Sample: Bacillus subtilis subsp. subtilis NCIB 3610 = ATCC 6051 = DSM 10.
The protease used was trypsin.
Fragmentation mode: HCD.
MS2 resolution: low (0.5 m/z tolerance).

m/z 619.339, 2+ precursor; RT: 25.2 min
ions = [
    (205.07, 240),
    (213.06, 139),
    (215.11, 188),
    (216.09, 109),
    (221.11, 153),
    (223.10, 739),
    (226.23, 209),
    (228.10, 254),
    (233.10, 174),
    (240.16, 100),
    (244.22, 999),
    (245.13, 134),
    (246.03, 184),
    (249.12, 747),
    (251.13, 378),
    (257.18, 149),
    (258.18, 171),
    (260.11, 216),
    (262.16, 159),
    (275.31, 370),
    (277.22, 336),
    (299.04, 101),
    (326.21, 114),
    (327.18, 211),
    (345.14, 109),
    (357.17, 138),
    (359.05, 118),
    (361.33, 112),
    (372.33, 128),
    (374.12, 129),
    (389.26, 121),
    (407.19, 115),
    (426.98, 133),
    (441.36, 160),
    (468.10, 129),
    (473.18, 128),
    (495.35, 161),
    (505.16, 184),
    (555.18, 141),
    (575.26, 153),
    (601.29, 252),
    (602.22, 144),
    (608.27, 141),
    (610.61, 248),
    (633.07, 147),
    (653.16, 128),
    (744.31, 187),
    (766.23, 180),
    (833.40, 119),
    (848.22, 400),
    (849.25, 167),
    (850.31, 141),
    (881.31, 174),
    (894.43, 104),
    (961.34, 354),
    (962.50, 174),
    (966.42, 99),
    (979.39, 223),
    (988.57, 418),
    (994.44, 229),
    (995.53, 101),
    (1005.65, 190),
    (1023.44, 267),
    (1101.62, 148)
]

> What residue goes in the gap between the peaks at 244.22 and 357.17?
The interval measures 112.95 and matches leucine or isoleucine (L/I), residue mass 113.08.

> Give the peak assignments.
ion	m/z
y2	244.22
b2	260.11
y3	357.17
precursor-H2O++	610.61
b7	744.31
y8-NH3	833.40
b8	881.31
b9	994.44
b9 M+1	995.53

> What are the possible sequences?
KMQDLGAHIPK - 0.90

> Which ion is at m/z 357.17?
m/z 357.17 represents y3, namely the last 3 residues (IPK), charge 1+.

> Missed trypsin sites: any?
The count is 1, after K1.